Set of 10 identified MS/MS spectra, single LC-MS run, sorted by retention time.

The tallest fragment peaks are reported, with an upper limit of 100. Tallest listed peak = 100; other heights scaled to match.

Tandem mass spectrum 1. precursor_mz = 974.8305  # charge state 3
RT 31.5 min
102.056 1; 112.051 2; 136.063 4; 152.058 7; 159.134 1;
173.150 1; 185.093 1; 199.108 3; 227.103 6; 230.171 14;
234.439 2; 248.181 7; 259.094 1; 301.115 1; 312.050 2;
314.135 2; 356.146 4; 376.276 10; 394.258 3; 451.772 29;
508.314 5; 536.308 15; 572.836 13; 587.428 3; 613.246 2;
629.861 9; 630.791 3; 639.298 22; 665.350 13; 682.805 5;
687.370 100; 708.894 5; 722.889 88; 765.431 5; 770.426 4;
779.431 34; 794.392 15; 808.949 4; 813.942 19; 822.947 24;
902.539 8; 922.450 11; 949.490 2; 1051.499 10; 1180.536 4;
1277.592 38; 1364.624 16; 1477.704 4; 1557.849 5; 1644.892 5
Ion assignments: 376.276 is y1 +K[+229.1629] | 587.428 is b1 +[+229.1629]-K[+229.1629] | 394.258 is b3++ +AE | 902.539 is b4 +D | 451.772 is b4++ | 508.314 is b5++ +I | 572.836 is b6++ +E | 629.861 is b7++ +N | 687.370 is b8++ +D | 722.889 is b9++ +A | 1557.849 is b10 +L | 779.431 is b10++ | 1644.892 is b11 +S | 822.947 is b11++ | 630.791 is y8-H2O++ | 770.426 is b10-H2O++ | 813.942 is b11-H2O++ | 185.093 is internal SP | 199.108 is internal PE-CO | 227.103 is internal PE | 259.094 is internal EE | 301.115 is internal NDA | 314.135 is internal SPE | 356.146 is internal PEE | 613.246 is internal PEEQE | 102.056 is E immonium | 230.171 is whole tag
Candidate sequences:
- [+229.1629]-K[+229.1629]AEDIENDALSPEEQEEC[+58.0055]K[+229.1629] | 90%

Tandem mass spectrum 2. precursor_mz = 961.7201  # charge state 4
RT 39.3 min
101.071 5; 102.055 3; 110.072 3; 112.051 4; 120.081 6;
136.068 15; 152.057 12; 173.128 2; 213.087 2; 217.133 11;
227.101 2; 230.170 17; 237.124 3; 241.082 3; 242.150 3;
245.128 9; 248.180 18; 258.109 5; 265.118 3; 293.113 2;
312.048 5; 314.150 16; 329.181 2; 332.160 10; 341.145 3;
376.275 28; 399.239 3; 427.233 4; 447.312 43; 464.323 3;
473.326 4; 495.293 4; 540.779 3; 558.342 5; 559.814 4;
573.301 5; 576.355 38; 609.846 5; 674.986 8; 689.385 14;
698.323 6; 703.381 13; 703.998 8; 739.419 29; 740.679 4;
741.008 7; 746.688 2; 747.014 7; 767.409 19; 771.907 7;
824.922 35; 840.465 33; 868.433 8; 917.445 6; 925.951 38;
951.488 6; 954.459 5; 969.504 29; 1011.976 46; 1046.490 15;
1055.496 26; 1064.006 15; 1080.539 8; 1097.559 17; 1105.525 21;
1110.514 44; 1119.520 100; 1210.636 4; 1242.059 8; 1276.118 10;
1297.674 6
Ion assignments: 376.275 is y1 +K[+229.1629] | 447.312 is y2 +A | 576.355 is y3 +E | 739.419 is y4 +Y | 840.465 is y5 +T | 969.504 is y6 +E | 1097.559 is y7 +Q | 1210.636 is y8 +L | 1297.674 is y9 +S | 558.342 is y3-H2O | 951.488 is y6-H2O | 1080.539 is y7-NH3 | 540.779 is y7-NH3++ | 314.150 is internal PFS-H2O | 329.181 is internal SLQ | 332.160 is internal PFS | 573.301 is internal PFSLQ | 101.071 is Q immonium | 102.055 is E immonium | 120.081 is F immonium | 230.170 is whole tag
Candidate sequences:
- [+229.1629]-C[+58.0055]K[+229.1629]LEEM[+15.9949]GFQDSDGDSQPFSLQETYEAK[+229.1629] | 90%

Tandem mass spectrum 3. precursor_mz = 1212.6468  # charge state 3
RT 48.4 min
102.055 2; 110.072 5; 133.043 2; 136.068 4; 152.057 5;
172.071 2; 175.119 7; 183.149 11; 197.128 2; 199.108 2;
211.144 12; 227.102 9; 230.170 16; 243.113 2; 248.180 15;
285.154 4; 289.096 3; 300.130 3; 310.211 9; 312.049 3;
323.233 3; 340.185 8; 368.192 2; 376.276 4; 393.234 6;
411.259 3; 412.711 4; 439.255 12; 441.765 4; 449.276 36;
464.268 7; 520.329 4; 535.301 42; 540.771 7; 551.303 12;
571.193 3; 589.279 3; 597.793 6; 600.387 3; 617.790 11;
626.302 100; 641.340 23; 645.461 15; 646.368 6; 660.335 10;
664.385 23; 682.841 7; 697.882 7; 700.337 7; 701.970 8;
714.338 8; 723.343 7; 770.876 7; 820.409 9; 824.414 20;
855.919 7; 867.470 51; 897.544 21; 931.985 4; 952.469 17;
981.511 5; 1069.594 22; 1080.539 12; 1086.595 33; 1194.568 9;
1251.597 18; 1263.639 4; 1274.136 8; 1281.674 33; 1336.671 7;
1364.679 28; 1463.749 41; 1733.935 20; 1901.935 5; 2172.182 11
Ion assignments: 175.119 is y1 +R | 645.461 is y3 +LK[+229.1629] | 323.233 is y3++ | 897.544 is y5 +HD | 449.276 is y5++ | 1069.594 is y7 +GD | 535.301 is y7++ | 1281.674 is y9 +PD | 641.340 is y9++ | 697.882 is y10++ +L | 1733.935 is y13 +PEI | 867.470 is y13++ | 931.985 is y14++ +E | 2172.182 is y17 +PIV | 1086.595 is y17++ | 393.234 is b1 +[+229.1629]-Y | 464.268 is b2 +A | 551.303 is b3 +S | 664.385 is b4 +I | 172.071 is internal NG | 183.149 is internal PI-CO | 197.128 is internal VP | 199.108 is internal EP-CO | 211.144 is internal PI | 227.102 is internal EP | 285.154 is internal NGI | 300.130 is internal QNG | 310.211 is internal IVP | 340.185 is internal PEI | 439.255 is internal PIVE | 102.055 is E immonium | 110.072 is H immonium | 230.170 is whole tag
Candidate sequences:
- [+229.1629]-YASIC[+58.0055]QQNGIVPIVEPEILPDGDHDLK[+229.1629]R | 90%

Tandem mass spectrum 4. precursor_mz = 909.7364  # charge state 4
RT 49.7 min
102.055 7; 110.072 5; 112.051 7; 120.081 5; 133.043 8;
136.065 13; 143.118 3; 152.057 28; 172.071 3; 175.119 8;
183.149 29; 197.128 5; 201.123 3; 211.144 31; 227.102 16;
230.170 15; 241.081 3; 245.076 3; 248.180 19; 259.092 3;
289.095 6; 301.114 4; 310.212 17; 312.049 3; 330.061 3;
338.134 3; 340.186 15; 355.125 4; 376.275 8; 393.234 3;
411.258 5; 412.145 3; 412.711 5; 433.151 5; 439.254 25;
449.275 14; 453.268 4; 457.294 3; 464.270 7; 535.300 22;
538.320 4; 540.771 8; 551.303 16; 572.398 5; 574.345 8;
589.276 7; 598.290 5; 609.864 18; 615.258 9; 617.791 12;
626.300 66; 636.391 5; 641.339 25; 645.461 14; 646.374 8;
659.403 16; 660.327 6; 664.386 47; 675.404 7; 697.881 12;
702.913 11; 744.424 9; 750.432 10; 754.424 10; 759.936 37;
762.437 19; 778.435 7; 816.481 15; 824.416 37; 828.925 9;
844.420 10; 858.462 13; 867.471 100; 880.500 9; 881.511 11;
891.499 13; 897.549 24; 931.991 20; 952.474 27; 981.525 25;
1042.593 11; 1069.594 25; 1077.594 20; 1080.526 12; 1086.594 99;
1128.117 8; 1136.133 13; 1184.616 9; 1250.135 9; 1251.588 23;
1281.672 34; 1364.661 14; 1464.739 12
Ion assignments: 175.119 is y1 +R | 645.461 is y3 +LK[+229.1629] | 897.549 is y5 +HD | 449.275 is y5++ | 1069.594 is y7 +GD | 535.300 is y7++ | 1184.616 is y8 +D | 1281.672 is y9 +P | 641.339 is y9++ | 697.881 is y10++ +L | 754.424 is y11++ +I | 867.471 is y13++ +PE | 931.991 is y14++ +E | 981.525 is y15++ +V | 1086.594 is y17++ +PI | 1136.133 is y18++ +V | 393.234 is b1 +[+229.1629]-Y | 464.270 is b2 +A | 551.303 is b3 +S | 664.386 is b4 +I | 1464.739 is b11 | 858.462 is y13-H2O++ | 1077.594 is y17-H2O++ | 646.374 is b4-H2O | 636.391 is a4 | 172.071 is internal NG | 183.149 is internal PI-CO | 197.128 is internal VP | 201.123 is internal SI | 211.144 is internal PI | 227.102 is internal EP | 310.212 is internal IVP | 340.186 is internal PEI | 439.254 is internal PIVE | 453.268 is internal PEIL | 102.055 is E immonium | 110.072 is H immonium | 230.170 is whole tag
Candidate sequences:
- [+229.1629]-YASIC[+58.0055]QQNGIVPIVEPEILPDGDHDLK[+229.1629]R | 90%

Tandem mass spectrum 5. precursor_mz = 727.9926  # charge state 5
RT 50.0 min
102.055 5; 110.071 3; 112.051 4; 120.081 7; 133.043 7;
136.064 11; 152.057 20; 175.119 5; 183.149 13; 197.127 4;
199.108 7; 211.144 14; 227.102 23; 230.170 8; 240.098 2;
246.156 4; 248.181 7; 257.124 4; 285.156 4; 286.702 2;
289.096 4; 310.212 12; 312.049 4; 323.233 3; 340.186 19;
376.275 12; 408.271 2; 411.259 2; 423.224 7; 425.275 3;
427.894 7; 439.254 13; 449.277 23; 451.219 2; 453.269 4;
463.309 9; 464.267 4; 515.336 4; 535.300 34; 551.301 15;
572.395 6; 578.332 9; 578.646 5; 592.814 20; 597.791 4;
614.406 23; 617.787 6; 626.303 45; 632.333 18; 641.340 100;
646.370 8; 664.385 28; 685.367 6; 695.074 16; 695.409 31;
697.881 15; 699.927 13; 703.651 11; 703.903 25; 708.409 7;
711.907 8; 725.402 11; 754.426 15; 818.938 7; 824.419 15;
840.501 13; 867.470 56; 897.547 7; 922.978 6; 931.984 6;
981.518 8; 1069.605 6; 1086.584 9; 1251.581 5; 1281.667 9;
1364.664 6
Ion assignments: 175.119 is y1 +R | 323.233 is y3++ +LK[+229.1629] | 897.547 is y5 +HD | 449.277 is y5++ | 1069.605 is y7 +GD | 535.300 is y7++ | 592.814 is y8++ +D | 1281.667 is y9 +P | 641.340 is y9++ | 427.894 is y9+++ | 697.881 is y10++ +L | 754.426 is y11++ +I | 818.938 is y12++ +E | 867.470 is y13++ +P | 578.646 is y13+++ | 931.984 is y14++ +E | 981.518 is y15++ +V | 1086.584 is y17++ +PI | 464.267 is b2 +[+229.1629]-YA | 551.301 is b3 +S | 664.385 is b4 +I | 632.333 is y9-H2O++ | 922.978 is y14-H2O++ | 646.370 is b4-H2O | 183.149 is internal PI-CO | 197.127 is internal VP | 199.108 is internal EP-CO | 211.144 is internal PI | 227.102 is internal EP | 257.124 is internal QQ | 285.156 is internal NGI | 310.212 is internal IVP | 340.186 is internal PEI | 439.254 is internal PIVE | 453.269 is internal PEIL | 102.055 is E immonium | 110.071 is H immonium | 230.170 is whole tag
Candidate sequences:
- [+229.1629]-YASIC[+58.0055]QQNGIVPIVEPEILPDGDHDLK[+229.1629]R | 90%

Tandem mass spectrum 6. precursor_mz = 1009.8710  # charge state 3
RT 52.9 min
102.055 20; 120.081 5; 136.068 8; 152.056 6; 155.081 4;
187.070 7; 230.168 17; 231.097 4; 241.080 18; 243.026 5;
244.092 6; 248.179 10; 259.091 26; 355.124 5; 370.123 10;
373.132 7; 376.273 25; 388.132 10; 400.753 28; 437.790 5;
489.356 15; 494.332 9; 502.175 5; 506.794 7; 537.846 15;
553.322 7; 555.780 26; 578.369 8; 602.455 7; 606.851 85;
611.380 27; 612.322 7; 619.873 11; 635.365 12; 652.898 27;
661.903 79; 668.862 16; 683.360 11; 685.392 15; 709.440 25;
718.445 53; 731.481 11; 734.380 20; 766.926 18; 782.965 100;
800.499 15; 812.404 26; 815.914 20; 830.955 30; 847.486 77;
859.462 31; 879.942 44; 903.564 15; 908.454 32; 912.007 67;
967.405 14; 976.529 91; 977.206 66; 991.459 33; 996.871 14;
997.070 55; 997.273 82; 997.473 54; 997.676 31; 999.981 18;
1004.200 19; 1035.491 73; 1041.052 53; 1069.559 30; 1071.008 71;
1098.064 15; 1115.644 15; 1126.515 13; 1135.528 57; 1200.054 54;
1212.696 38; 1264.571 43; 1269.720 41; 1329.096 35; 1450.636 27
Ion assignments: 376.273 is y1 +K[TMT6plex] | 489.356 is y2 +I | 903.564 is y6 | 1115.644 is y8 +PD | 1212.696 is y9 +P | 606.851 is y9++ | 1269.720 is y10 +G | 635.365 is y10++ | 731.481 is b3 +[TMT6plex]-GSK[TMT6plex] | 555.780 is b6++ +S[Phospho]PD | 612.322 is b7++ +L | 668.862 is b8++ +L | 734.380 is b9++ +M | 815.914 is b10++ +Y | 879.942 is b11++ +Q | 908.454 is b12++ +G | 800.499 is b4-H3PO4 | 400.753 is b4-H3PO4++ | 506.794 is b6-H3PO4++ | 619.873 is b8-H3PO4++ | 685.392 is b9-H3PO4++ | 766.926 is b10-H3PO4++ | 830.955 is b11-H3PO4++ | 859.462 is b12-H3PO4++ | 977.206 is p-H3PO4+++ | 1004.200 is p-NH3+++ | 102.055 is E immonium | 230.168 is whole tag
Candidate sequences:
- [TMT6plex]-GSK[TMT6plex]S[Phospho]PDLLMYQGPPDTAEIIK[TMT6plex] | 85%
- [TMT6plex]-GS[Phospho]K[TMT6plex]SPDLLMYQGPPDTAEIIK[TMT6plex] | 10%

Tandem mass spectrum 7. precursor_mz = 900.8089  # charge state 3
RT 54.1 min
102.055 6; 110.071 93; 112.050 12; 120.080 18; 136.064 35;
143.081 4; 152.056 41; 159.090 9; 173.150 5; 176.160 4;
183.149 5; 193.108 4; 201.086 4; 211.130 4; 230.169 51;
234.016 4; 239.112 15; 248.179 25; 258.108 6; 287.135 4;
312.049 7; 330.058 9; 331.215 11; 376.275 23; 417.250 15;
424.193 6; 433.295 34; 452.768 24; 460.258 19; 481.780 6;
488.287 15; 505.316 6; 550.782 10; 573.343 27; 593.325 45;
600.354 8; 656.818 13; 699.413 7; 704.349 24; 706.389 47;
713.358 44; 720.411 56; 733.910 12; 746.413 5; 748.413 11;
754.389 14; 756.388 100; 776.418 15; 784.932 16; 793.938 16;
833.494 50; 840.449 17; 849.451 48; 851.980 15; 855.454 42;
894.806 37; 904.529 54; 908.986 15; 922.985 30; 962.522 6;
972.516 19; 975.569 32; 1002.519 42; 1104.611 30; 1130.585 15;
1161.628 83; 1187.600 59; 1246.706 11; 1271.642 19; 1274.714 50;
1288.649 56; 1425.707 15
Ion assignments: 376.275 is y1 +K[+229.1629] | 433.295 is y2 +G | 331.215 is b1 +[+229.1629]-T | 460.258 is b2 +E | 573.343 is b3 +L | 720.411 is b4 +F | 833.494 is b5 +I | 904.529 is b6 +A | 975.569 is b7 +A | 1104.611 is b8 +E | 1161.628 is b9 +G | 1274.714 is b10 +I | 706.389 is b11++ +H | 849.451 is b14++ +TGQ | 922.985 is b15++ +F | 972.516 is b16++ +V | 776.418 is b13-H2O++ | 840.449 is b14-H2O++ | 894.806 is p-H2O+++ | 143.081 is internal AA | 201.086 is internal AE | 239.112 is internal HT | 258.108 is internal AEG | 287.135 is internal TGQ | 424.193 is internal HTGQ | 102.055 is E immonium | 110.071 is H immonium | 120.080 is F immonium | 230.169 is whole tag
Candidate sequences:
- [+229.1629]-TELFIAAEGIHTGQFVYC[+58.0055]GK[+229.1629] | 90%

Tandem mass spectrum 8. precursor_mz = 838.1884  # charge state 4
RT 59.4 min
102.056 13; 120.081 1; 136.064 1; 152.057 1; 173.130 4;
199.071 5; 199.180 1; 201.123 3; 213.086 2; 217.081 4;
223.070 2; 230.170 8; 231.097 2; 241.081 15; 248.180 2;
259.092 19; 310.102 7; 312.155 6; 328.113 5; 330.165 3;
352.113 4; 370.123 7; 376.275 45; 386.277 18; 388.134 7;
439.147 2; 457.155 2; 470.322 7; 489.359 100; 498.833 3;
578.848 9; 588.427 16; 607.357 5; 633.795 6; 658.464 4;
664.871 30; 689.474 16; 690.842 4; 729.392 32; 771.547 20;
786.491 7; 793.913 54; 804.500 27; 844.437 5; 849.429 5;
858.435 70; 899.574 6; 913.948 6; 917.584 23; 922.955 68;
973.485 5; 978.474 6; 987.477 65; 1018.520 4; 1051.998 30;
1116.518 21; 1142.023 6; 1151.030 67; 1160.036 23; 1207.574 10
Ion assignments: 376.275 is y1 +K[+229.1629] | 489.359 is y2 +L | 588.427 is y3 +V | 689.474 is y4 +T | 804.500 is y5 +D | 917.584 is y6 +L | 658.464 is b2 +[+229.1629]-K[+229.1629]A | 771.547 is b3 +I | 386.277 is b3++ | 470.322 is b5++ +PA | 498.833 is b6++ +G | 786.491 is y5-H2O | 899.574 is y6-H2O | 312.155 is internal ESI-H2O | 330.165 is internal ESI | 370.123 is internal EEE-H2O | 388.134 is internal EEE | 102.056 is E immonium | 230.170 is whole tag
Candidate sequences:
- [+229.1629]-K[+229.1629]AIPAGC[+58.0055]GDEEEEEEESILDTVLK[+229.1629] | 90%

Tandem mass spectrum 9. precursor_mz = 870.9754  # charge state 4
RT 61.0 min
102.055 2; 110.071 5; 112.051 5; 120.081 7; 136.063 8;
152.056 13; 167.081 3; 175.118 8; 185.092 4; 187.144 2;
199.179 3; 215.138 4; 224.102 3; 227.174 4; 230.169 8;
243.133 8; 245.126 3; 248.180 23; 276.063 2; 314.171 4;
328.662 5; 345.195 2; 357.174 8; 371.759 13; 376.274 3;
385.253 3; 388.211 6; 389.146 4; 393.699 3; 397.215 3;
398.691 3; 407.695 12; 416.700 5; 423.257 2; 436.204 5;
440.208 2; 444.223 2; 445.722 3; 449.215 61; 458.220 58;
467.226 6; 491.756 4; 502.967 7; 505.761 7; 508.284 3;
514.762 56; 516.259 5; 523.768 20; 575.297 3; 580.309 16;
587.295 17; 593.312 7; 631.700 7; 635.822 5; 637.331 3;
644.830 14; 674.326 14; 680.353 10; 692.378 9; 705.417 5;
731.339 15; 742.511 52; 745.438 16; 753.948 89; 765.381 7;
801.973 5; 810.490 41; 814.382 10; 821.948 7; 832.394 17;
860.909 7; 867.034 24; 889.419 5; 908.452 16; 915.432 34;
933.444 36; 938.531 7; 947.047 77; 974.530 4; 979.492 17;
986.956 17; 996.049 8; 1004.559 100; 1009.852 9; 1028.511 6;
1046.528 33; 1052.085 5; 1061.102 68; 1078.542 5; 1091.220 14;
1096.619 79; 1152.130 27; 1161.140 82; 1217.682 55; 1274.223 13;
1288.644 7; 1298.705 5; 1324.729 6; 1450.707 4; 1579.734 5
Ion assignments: 175.118 is y1 +R | 385.253 is y3 +PL | 742.511 is y4 +K[+229.1629] | 371.759 is y4++ | 705.417 is y10++ | 753.948 is y11++ +P | 502.967 is y11+++ | 810.490 is y12++ +L | 867.034 is y13++ +I | 345.195 is b1 +[+229.1629]-D | 516.259 is b3 +GN | 587.295 is b4 +A | 674.326 is b5 +S | 832.394 is b7 +GT | 933.444 is b8 +T | 1046.528 is b9 +L | 1288.644 is b11 +LE | 745.438 is y11-NH3++ | 801.973 is y12-NH3++ | 938.531 is y14-H2O++ | 996.049 is y15-H2O++ | 814.382 is b7-H2O | 915.432 is b8-H2O | 1028.511 is b9-H2O | 314.171 is internal LEA | 102.055 is E immonium | 230.169 is whole tag
Candidate sequences:
- [+229.1629]-DGNASGTTLLEALDC[+58.0055]ILPPTRPTDK[+229.1629]PLR | 90%

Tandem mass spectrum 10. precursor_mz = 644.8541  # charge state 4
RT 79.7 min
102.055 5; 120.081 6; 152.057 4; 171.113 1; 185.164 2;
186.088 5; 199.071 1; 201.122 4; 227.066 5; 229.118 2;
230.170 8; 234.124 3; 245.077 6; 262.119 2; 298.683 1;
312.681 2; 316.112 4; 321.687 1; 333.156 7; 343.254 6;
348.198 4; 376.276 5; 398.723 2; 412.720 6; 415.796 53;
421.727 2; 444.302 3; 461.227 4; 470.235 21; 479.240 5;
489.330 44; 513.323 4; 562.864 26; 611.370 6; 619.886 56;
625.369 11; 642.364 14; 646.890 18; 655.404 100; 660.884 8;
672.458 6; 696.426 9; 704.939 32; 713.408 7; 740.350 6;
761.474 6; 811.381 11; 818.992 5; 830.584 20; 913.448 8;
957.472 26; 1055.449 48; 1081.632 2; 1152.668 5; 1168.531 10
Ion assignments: 376.276 is y1 +K[TMT6plex] | 830.584 is y3 +PK[TMT6plex] | 415.796 is y3++ | 489.330 is y4++ +F | 562.864 is y5++ +F | 619.886 is y6++ +N | 655.404 is y7++ +A | 704.939 is y8++ +V | 761.474 is y9++ +L | 818.992 is y10++ +D | 343.254 is b1 +[TMT6plex]-I | 444.302 is b2 +T | 811.381 is b5 +S[Phospho]EA | 1055.449 is b7 +ED | 1168.531 is b8 +L | 611.370 is y6-NH3++ | 646.890 is y7-NH3++ | 696.426 is y8-NH3++ | 513.323 is b3-H3PO4 | 642.364 is b4-H3PO4 | 713.408 is b5-H3PO4 | 957.472 is b7-H3PO4 | 171.113 is internal VA | 186.088 is internal AN | 201.122 is internal DL-CO | 227.066 is internal ED-H2O | 229.118 is internal DL | 234.124 is internal NF-CO | 245.077 is internal ED | 262.119 is internal NF | 316.112 is internal AED | 333.156 is internal ANF | 102.055 is E immonium | 120.081 is F immonium | 230.170 is whole tag
Candidate sequences:
- [TMT6plex]-ITS[Phospho]EAEDLVANFFPK[TMT6plex]K[TMT6plex] | 95%

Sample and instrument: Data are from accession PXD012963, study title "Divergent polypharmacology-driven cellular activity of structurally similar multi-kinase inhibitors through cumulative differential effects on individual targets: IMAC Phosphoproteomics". Species sampled: Homo sapiens. Sample details: strain: NCI-H1155; material: cells; health: lung cancer cell line; dose: 1 µM; time: 3 h; extract: IMAC phosphopeptide enrichment; tmt channels: DMSO vehicle, foretinib, cabozantinib (duplicates each). The digest was prepared with trypsin. Data acquired on Q Exactive.